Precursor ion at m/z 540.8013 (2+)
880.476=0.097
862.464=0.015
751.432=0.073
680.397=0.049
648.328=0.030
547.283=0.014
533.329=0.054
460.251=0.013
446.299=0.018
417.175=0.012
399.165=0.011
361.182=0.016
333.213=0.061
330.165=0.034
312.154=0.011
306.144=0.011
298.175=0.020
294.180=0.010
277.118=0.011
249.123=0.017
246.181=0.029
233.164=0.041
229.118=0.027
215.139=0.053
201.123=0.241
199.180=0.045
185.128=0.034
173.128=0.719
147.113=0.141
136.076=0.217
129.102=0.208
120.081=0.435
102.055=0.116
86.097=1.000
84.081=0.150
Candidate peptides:
  SLEAFSLSVK - 0.99
Modifications: none
Chemical formula: C49H81N11O16
Theoretical neutral mass: 1079.5863 Da
Share of listed intensity explained: 86%
Backbone bonds with an ion: 8 of 9
Source protein: Alpha-2-macroglobulin like 1 (A2ML1, F1MB32)
Residues: 1327-1336
Precursor neutral mass: 1079.588 Da
Peaks accounted for:
y1+: 147.113
y2+: 246.181
y3+: 333.213
y4+: 446.299
y5+: 533.329
y6+: 680.397
y7+: 751.432
y8+: 880.476
b2+: 201.123
b3+: 330.165
y1-H2O+: 129.102
y8-H2O+: 862.464
b3-H2O+: 312.154
a2+: 173.128
internal AFS: 306.144
Imm-K-NH3: 84.081
Imm-L/I: 86.097
Imm-E: 102.055
Imm-F: 120.081

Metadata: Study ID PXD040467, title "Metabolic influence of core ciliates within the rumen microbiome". Species of origin: Bos taurus. Rumen fluid bead-beaten in SDS/DTT lysis buffer, brief SDS-PAGE clean-up, in-gel reduction, alkylation and trypsin digestion, C18 ZipTip; nano-LC-MS/MS on Q Exactive HF, label-free quantification (FragPipe/IonQuant). Sample details: material: rumen fluid; extract: SDS lysate, in-gel tryptic digest. The enzyme used for digestion was trypsin. Data acquired on Q Exactive HF.